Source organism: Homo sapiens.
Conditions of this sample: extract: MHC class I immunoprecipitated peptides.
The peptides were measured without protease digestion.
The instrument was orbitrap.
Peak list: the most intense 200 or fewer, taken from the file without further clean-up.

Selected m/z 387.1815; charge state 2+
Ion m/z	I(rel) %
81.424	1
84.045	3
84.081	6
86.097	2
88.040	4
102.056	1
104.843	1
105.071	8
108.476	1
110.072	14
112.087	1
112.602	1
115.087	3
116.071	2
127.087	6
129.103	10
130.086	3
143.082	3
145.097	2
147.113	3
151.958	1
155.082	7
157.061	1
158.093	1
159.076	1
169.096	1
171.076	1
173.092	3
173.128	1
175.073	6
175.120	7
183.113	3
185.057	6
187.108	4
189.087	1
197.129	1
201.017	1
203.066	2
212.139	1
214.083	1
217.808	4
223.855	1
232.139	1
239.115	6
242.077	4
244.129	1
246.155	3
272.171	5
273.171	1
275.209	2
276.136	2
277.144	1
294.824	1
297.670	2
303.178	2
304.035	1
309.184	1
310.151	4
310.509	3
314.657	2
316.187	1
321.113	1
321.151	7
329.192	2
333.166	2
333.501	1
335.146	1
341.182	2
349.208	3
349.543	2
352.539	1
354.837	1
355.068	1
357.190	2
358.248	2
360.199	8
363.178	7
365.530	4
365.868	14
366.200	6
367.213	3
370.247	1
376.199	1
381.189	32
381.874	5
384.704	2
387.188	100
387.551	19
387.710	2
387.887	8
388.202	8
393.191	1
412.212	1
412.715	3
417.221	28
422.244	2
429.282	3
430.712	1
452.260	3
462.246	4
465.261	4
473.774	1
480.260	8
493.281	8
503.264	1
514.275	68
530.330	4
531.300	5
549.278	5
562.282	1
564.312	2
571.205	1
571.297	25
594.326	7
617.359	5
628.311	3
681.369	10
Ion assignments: 88.040 (a1); 112.087 (imm R-NH3); 158.093 (y1-NH3); 175.073 (a2); 175.120 (y1); 185.057 (b2-H2O); 203.066 (b2); 232.139 (y2); 242.077 (b3-H2O); 303.178 (y3); 321.151 (y8-NH3++); 360.199 (y4); 417.221 (y5); 514.275 (y6); 571.297 (y7)
Likeliest peptide: DSGPGGAGR, probability 0.99
Calculated mass: 772.3464 Da
Precursor error: +2.7 ppm
Explained intensity: 27%
Source protein: Protein capicua homolog (CIC, Q96RK0)
Position in protein: 537-545
Species: Homo sapiens
Residues the ladder does not order: D1-S2
Probable co-eluting peptide: HTAAVSTAM[Oxidation]KK, 3+, precursor 387.54. Ions: 147.113 (y1); 239.115 (b2); 275.209 (y2); 310.151 (b3); 381.189 (b4); 422.244 (y3); 480.260 (b5); 493.281 (y4); 594.326 (y5)